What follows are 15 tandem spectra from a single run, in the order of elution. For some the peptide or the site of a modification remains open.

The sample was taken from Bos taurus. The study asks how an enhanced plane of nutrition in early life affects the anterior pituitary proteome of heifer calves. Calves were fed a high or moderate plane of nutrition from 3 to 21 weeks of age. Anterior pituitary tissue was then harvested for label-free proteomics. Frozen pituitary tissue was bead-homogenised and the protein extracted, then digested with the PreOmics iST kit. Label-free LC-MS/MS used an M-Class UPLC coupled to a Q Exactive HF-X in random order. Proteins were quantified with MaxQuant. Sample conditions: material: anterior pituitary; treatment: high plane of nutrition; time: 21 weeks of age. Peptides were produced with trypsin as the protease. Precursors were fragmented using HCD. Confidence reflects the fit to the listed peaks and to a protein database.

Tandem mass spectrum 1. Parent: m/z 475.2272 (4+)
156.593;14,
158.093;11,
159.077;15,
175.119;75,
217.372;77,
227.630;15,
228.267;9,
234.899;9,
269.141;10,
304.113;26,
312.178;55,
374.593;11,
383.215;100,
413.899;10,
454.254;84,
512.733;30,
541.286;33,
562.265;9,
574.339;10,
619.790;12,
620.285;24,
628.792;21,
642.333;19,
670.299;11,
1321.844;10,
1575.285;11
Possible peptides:
#1 EGGGRADRDQVDTSAAHR (high)
From protein: Dystonin (DST, A0AAA9SCC2) | Stretches of unproven order: E1-D12
Explained peaks:
175.119  y1+
312.178  y2+
156.593  y2++
383.215  y3+
454.254  y4+
227.630  y4++
541.286  y5+
642.333  y6+
628.792  b12++
158.093  y1-NH3+
512.733  b10-H2O++
562.265  b11-H2O++
670.299  b13-H2O++
159.077  a2+
304.113  int. DTS

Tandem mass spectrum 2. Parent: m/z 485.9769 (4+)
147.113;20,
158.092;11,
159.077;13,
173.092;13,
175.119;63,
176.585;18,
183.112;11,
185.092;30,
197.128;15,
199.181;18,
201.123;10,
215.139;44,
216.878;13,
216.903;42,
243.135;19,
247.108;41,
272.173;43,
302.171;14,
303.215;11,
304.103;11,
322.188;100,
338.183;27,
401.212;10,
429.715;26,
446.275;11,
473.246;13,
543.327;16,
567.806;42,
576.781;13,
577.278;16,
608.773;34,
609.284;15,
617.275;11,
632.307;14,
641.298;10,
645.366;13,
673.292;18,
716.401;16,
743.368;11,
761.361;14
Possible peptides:
#1 EYGTLKDSTKDDDSNPR (low)
Explained peaks:
175.119  y1+
272.173  y2+
473.246  y4+
158.092  y1-NH3+

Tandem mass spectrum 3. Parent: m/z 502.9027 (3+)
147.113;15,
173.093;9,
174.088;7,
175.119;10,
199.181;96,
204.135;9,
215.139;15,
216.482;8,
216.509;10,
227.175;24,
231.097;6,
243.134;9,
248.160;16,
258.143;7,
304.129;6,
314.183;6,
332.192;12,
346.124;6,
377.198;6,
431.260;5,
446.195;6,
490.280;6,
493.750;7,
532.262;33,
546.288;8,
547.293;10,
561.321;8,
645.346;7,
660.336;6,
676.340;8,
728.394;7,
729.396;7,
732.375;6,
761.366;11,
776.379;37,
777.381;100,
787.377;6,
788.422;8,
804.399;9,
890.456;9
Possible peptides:
#1 NSSDKDQSLGNWR (high)
From protein: Lamin-B2 (LMNB2, F1MJI7) | Stretches of unproven order: N1-Q7, G10-W12
Explained peaks:
175.119  y1+
532.262  y4+
645.346  y5+
732.375  y6+
174.088  a2+
Likely co-fragmented peptide: LITEDVQGK [z=2] - y1+ 147.113, y2+ 204.135, b2+ 227.175, y3+ 332.192, y4+ 431.260, y5+ 546.288, y7+ 776.379

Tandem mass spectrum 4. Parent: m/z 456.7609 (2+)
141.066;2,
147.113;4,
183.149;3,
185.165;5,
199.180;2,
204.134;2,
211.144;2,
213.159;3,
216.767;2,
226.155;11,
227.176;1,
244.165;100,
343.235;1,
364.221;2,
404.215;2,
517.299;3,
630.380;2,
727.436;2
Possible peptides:
#1 GGAPLIAEGK (high)
From protein: Ganglioside-induced differentiation-associated protein 1 (GDAP1, A6QQZ0) | Stretches of unproven order: G1-A3, A7-E8
Explained peaks:
147.113  y1+
204.134  y2+
404.215  y4+
517.299  y5+
630.380  y6+
727.436  y7+
364.221  y7++

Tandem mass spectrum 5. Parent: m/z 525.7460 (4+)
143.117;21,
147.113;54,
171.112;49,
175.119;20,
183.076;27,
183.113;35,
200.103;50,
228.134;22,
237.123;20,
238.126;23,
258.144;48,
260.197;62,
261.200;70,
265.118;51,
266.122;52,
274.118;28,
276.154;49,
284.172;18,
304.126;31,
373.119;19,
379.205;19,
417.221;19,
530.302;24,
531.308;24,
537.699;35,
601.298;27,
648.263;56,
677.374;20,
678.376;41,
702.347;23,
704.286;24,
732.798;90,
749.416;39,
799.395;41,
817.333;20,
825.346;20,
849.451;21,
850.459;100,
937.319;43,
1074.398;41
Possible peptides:
#1 LNSDSHGNIFESPTTSEHK (high)
From protein: Lipopolysaccharide-responsive and beige-like anchor protein (LRBA, A0A3Q1MGD3) | Stretches of unproven order: L1-N2, S3-N8, I9-S12, T15-E17
Explained peaks:
147.113  y1+
284.172  y2+
601.298  y5+
702.347  y6+
799.395  y7+
228.134  b2+
825.346  b8+

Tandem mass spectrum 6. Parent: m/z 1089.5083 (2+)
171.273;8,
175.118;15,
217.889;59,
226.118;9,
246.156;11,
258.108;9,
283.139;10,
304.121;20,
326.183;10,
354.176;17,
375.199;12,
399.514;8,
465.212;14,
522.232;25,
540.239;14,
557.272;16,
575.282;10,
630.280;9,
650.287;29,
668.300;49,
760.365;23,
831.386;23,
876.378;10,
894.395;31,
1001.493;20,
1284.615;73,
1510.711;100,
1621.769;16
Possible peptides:
#1 GPGAAGEQPEPGEAVAGGAAEEAR (very high)
From protein: Golgi resident protein GCP60 (ACBD3, F1MRE5) | Stretches of unproven order: G1-A4, G6-E7, P9-E10, P11-E13, A14-V15, G17-A19, A20-E21
Explained peaks:
175.118  y1+
246.156  y2+
375.199  y3+
575.282  y5+
760.365  y8+
831.386  y9+
1001.493  y11+
1284.615  y14+
1510.711  y16+
283.139  b4+
354.176  b5+
540.239  b7+
668.300  b8+
894.395  b10+
557.272  y5-H2O+
1621.769  y17-NH3+
522.232  b7-H2O+
650.287  b8-H2O+
876.378  b10-H2O+
326.183  a5+
226.118  int. QP
258.108  int. EQ

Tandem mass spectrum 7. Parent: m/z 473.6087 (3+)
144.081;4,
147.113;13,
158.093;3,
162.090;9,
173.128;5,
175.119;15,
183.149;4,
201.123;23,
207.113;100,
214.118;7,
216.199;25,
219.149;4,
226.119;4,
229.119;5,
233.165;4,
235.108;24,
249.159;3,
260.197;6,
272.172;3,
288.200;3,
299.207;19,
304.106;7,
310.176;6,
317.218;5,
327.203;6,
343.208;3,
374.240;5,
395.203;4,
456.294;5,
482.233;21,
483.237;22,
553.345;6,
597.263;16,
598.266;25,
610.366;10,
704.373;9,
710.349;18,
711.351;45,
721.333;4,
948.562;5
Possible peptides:
#1 DLNKPIQGPLAPR (very high)
From protein: von Willebrand factor A domain-containing protein 5A (VWA5A, F1N0E6) | Stretches of unproven order: D1-L2, N3-K4, P5-Q7
Explained peaks:
175.119  y1+
272.172  y2+
343.208  y3+
456.294  y4+
553.345  y5+
610.366  y6+
948.562  y9+
229.119  b2+
158.093  y1-NH3+
201.123  a2+
Likely co-fragmented peptide: SFLDSGYR [z=2] - b2+ 235.108, y3+ 395.203, y4+ 482.233, y5+ 597.263, y6+ 710.349

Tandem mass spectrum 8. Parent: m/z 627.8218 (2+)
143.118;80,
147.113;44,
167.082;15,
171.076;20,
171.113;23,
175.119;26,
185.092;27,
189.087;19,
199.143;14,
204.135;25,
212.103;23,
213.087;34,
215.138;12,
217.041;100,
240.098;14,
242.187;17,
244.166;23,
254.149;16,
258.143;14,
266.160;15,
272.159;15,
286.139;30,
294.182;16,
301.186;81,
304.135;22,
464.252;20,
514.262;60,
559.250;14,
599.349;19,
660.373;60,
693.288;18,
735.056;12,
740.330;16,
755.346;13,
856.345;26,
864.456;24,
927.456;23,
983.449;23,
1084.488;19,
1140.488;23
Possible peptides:
#1 STTTGFPVYPGK (very high)
From protein: Apoptosis and caspase activation inhibitor (AVEN, A0A3Q1NA18) | Stretches of unproven order: S1-T2, G5-F6, P7-V8
Explained peaks:
147.113  y1+
204.135  y2+
301.186  y3+
464.252  y4+
660.373  y6+
864.456  y8+
189.087  b2+
171.076  b2-H2O+

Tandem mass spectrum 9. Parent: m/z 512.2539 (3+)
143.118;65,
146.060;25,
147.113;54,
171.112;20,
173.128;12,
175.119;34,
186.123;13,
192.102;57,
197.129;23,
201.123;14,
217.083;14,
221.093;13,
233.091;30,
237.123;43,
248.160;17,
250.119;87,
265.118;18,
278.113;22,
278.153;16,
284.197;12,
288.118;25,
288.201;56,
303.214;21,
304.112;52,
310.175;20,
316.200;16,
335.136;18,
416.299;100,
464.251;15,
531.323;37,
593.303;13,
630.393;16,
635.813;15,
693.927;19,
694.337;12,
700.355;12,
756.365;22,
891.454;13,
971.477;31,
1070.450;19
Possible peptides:
#1 YTDAISKYESVMK (very high)
From protein: DnaJ homolog subfamily C member 3 (DNAJC3, Q27968) | Stretches of unproven order: Y1-T2, D3-I5, S6-K7, S10-V11
Explained peaks:
147.113  y1+
278.153  y2+
464.251  y4+
593.303  y5+
756.365  y6+
971.477  y8+
635.813  y11++
265.118  b2+
237.123  a2+
288.118  int. TDA

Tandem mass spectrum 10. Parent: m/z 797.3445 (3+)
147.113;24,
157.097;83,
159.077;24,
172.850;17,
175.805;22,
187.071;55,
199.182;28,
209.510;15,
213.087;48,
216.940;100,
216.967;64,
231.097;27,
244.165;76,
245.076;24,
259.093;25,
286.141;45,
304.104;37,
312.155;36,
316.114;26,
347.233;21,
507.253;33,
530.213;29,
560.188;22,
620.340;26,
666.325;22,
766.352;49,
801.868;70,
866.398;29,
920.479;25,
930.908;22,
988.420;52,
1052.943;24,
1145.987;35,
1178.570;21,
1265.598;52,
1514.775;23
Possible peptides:
#1 VGEEDEEAAEAEAEAEEAERAR (high)
From protein: Neurosecretory protein VGF (VGF, P86435) | Stretches of unproven order: A9-E10, A11-R22
Explained peaks:
666.325  y12++
766.352  y14++
801.868  y15++
866.398  y16++
930.908  y17++
988.420  y18++
1052.943  y19++
1145.987  y21++
157.097  b2+
286.141  b3+
530.213  b5+
316.114  int. GEE

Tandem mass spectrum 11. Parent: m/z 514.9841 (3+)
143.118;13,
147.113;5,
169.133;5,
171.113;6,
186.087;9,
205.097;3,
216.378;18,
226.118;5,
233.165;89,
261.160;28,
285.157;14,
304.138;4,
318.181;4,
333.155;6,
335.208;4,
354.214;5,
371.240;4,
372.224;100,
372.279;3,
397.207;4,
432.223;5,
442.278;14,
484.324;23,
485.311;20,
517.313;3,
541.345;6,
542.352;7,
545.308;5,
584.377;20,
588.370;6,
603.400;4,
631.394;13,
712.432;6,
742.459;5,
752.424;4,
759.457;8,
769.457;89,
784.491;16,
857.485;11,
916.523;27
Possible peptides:
#1 RTLLFQPVAELKK (high)
From protein: ATP-dependent 6-phosphofructokinase (PFKP, E1BCW3) | Stretches of unproven order: R1-L3, P7-V8, A9-K12
Explained peaks:
147.113  y1+
588.370  y5+
784.491  y7+
371.240  b3+
484.324  b4+
631.394  b5+
759.457  b6+
354.214  b3-NH3+
603.400  a5+

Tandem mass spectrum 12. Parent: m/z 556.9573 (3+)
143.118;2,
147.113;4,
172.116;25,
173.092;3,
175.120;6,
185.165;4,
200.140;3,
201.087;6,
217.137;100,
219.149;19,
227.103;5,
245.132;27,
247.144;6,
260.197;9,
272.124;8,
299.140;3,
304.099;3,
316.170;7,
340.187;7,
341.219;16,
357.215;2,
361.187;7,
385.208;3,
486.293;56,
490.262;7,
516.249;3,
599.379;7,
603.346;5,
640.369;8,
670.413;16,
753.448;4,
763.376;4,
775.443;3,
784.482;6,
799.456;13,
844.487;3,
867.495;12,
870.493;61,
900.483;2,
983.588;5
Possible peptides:
#1 LTGHLGPVMC(cam)LTVDR (high)
From protein: Kinesin-like protein KIF21A (KIF21A, A0AAA9S5G5) | Stretches of unproven order: L1-V8, T12-D14
Explained peaks:
175.120  y1+
490.262  y4+
603.346  y5+
763.376  y6+
775.443  b8+
Likely co-fragmented peptide: MIAEAIPELK [z=2] - y1+ 147.113, b2+ 245.132, y2+ 260.197, b3+ 316.170, y4+ 486.293, b5+ 516.249, y5+ 599.379, y6+ 670.413, y7+ 799.456, y8+ 870.493

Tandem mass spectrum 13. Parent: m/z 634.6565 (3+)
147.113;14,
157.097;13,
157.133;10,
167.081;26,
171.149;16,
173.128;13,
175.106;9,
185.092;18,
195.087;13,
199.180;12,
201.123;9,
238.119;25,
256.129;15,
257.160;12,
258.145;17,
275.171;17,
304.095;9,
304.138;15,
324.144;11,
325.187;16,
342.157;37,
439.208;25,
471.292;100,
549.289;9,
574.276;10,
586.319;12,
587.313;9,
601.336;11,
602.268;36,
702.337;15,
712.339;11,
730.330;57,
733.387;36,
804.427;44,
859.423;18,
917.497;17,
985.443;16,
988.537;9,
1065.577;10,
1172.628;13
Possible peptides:
#1 HGFPYQPSALAFDPVQK (very high)
From protein: Syntaxin-binding protein 5 (STXBP5, E1BNK4) | Stretches of unproven order: H1-G2, P7-S8, P14-V15
Explained peaks:
147.113  y1+
275.171  y2+
471.292  y4+
586.319  y5+
733.387  y6+
804.427  y7+
988.537  y9+
1172.628  y11+
195.087  b2+
342.157  b3+
439.208  b4+
602.268  b5+
730.330  b6+
985.443  b9+
257.160  y2-H2O+
258.145  y2-NH3+
324.144  b3-H2O+
574.276  a5+
702.337  a6+
157.097  int. PS-CO
167.081  int. PS-H2O
185.092  int. PS
238.119  int. PSA-H2O
256.129  int. PSA
325.187  int. PVQ

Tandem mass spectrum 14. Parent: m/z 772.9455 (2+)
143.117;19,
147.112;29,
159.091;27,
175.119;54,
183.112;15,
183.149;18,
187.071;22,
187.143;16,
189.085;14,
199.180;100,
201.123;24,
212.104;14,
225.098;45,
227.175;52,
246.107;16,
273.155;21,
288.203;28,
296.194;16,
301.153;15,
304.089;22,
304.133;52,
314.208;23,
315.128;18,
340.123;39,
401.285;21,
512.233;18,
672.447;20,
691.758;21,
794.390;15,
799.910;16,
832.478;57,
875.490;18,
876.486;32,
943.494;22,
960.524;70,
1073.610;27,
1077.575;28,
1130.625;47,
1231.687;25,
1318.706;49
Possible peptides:
#1 LLSTGLQC(cam)SALLLR (very high)
From protein: Cysteine sulfinic acid decarboxylase (CSAD, A0AAA9T8U5) | Stretches of unproven order: S9-L11
Explained peaks:
175.119  y1+
288.203  y2+
401.285  y3+
672.447  y6+
832.478  y7+
960.524  y8+
1073.610  y9+
1130.625  y10+
1231.687  y11+
1318.706  y12+
227.175  b2+
314.208  b3+
943.494  y8-NH3+
296.194  b3-H2O+
199.180  a2+
183.112  int. LS-H2O
189.085  int. ST
201.123  int. LS
246.107  int. STG

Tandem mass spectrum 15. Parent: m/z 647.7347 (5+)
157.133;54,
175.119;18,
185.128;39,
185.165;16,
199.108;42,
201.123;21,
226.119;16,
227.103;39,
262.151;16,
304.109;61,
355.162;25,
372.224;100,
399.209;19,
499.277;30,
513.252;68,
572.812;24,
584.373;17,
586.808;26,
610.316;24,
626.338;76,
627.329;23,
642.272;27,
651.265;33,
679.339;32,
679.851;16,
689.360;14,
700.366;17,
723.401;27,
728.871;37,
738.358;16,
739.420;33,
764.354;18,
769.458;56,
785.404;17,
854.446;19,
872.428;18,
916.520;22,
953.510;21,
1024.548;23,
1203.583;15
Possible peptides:
#1 LAPEQTADGRPWTYHLVQFADVLLNHSR (high)
From protein: MYB binding protein 1a (MYBBP1A, E1BKX3) | Stretches of unproven order: L1-A2, P3-P11, W12-F19, D21-V22
Explained peaks:
175.119  y1+
262.151  y2+
399.209  y3+
513.252  y4+
626.338  y5+
739.420  y6+
953.510  y8+
1024.548  y9+
700.366  y17+++
185.128  b2+
157.133  a2+
355.162  int. PEQ
642.272  int. PEQTAD